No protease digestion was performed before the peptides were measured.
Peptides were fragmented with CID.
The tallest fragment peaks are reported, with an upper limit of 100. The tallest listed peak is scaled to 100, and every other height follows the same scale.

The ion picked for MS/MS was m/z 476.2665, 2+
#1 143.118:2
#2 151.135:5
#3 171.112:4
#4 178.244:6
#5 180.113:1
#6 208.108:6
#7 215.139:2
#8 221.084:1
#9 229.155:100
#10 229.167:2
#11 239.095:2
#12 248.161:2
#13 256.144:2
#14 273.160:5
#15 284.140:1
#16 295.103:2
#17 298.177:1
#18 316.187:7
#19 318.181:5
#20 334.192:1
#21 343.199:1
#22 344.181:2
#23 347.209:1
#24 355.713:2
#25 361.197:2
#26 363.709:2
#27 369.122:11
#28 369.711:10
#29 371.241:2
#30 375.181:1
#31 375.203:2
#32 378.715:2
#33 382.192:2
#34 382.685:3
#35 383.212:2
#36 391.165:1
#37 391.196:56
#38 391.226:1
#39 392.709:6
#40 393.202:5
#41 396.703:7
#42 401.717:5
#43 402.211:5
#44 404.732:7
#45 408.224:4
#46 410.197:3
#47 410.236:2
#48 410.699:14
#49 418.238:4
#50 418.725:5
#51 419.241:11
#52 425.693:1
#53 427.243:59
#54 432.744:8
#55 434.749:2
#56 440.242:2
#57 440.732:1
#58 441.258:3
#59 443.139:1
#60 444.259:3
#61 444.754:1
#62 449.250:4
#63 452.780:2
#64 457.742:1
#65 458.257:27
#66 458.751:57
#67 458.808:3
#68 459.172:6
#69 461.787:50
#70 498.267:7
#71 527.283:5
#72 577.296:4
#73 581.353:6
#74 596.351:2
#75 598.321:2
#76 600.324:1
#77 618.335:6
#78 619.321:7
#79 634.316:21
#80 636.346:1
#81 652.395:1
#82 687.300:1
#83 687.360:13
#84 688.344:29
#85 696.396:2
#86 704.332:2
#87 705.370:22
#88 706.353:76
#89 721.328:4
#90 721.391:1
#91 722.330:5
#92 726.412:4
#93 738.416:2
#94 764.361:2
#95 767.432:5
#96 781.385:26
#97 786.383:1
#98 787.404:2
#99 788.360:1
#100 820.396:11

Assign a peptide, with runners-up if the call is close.
1) QPKAGPGSPL [99%]

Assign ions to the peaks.
208.108 -> b2-H2O+; 229.155 -> y2+; 298.177 -> y3-H2O+; 316.187 -> y3+; 363.709 -> y8++; 401.717 -> b9-H2O++; 402.211 -> b9-NH3++; 408.224 -> b4-NH3+; 527.283 -> y6+; 598.321 -> y7+; 618.335 -> b7-H2O+; 619.321 -> b7-NH3+; 636.346 -> b7+; 705.370 -> b8-H2O+; 706.353 -> b8-NH3+; 726.412 -> y8+

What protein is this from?
Tyrosine-protein phosphatase non-receptor type 6 (PTPN6, P29350), residues 153 to 162.